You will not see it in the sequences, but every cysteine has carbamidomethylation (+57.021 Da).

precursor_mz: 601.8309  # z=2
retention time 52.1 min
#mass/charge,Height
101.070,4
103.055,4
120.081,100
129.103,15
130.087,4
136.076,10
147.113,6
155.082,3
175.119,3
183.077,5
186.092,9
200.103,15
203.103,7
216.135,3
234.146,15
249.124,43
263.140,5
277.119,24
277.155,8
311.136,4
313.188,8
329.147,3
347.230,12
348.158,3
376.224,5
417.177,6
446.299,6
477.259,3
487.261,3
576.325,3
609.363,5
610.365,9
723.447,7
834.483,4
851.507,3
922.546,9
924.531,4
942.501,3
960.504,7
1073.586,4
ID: GLESVQPIFGR
Conf.: 45%
Not ruled out: none
Fragment assignments: 175.119 = y1 | 101.070 = immonium Q | 120.081 = immonium F

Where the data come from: Recorded for this sample: material: cell pellet. The peptides come from proteins digested with trypsin. Acquired on Q Exactive.